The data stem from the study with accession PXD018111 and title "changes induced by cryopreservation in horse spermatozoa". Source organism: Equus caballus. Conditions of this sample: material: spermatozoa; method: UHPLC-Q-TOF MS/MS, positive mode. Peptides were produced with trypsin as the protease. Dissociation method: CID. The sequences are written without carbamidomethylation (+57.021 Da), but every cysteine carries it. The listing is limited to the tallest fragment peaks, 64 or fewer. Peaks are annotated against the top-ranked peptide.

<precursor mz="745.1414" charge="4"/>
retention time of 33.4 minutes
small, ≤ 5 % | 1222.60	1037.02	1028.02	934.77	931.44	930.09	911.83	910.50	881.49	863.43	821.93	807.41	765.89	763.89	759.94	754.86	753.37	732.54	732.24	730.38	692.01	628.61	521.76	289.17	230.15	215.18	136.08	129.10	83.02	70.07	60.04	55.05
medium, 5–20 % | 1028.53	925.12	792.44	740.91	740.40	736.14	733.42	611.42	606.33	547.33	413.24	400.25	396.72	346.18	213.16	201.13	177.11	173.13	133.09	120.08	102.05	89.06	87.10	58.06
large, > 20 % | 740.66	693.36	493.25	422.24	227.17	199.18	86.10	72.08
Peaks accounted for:
289.17	y2
346.18	y3
493.25	y4
606.33	y5
693.36	y6
792.44	y7
396.72	y7 2+
1222.60	y11
227.17	b2
413.24	b4
821.93	b16 2+
1037.02	b20 2+
1028.02	b20-H2O 2+
199.18	a2
213.16	int. LV
60.04	S immonium
70.07	P immonium
72.08	V immonium
86.10	L/I immonium
102.05	E immonium
120.08	F immonium
1028.53	b20-H2O 2+ isotope
Candidates:
1. LLADPTGAFGKETDLLLDDSLVSLFGNR	probable
PTMs: none
Monoisotopic mass: 2976.5444 Da
Precursor mass error: -2.7 ppm
Intensity explained: 56%
Bonds covered: 11 of 27
Protein match: Peroxiredoxin-5 (A0A9L0TGT9)
Order not fixed by the main ion series: A3-D4, P5-L16, D18-S20, N27-R28